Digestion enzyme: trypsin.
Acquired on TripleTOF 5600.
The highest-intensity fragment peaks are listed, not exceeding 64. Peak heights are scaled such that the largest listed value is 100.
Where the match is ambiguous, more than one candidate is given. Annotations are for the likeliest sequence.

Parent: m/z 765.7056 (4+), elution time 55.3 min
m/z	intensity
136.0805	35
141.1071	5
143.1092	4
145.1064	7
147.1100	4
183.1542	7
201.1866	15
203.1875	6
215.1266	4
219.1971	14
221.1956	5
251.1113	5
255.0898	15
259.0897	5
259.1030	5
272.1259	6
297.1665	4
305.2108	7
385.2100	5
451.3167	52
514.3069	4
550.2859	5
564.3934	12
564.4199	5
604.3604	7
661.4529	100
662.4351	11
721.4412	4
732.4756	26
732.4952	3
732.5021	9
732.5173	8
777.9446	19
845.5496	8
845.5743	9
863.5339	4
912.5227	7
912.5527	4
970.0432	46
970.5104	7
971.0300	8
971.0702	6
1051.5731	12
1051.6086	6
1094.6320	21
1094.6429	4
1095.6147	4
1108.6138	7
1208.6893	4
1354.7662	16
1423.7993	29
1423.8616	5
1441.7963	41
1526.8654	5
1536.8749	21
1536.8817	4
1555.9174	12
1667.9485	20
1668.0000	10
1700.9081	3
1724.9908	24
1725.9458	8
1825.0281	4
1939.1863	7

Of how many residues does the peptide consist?
Its length is 19 residues.

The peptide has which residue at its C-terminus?
K (lysine).

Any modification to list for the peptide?
Yes, as follows: an iTRAQ 8-plex tag on the N-terminus, an iTRAQ 8-plex tag on K2 and an iTRAQ 8-plex tag on K19.

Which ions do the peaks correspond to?
y1 +K[iTRAQ8plex] = 451.3167; y2 +L = 564.3934; y3 +P = 661.4529; y4 +A = 732.4952; y5 +I = 845.5743; b4 = 1094.6429; b5^2 +L = 604.3604; b8^2 +FSL = 777.9446; b9 +L = 1668.0000; b10 +G = 1724.9908; b11^2 +V = 912.5527; b12^2 +D = 970.0432; b13^2 +Y = 1051.5731; b7-H2O = 1423.7993; b8-H2O = 1536.8817; int LGVD = 385.2100; tag ion = 305.2108

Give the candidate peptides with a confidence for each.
{"[iTRAQ8plex]-NK[iTRAQ8plex]QDLFSLLGVDYIIAPLK[iTRAQ8plex]": "99%"}

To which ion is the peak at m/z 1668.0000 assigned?
The peak at m/z 1668.0000 comes from b9, that is, the first 9 residues (NKQDLFSLL), charge 1+.

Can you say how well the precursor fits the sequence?
Calculation gives m/z 765.7122, hence an error of -8.7 ppm.

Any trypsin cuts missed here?
The peptide has 1, after K2.

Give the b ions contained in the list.
b4, b5, b8, b9, b10, b11, b12 and b13.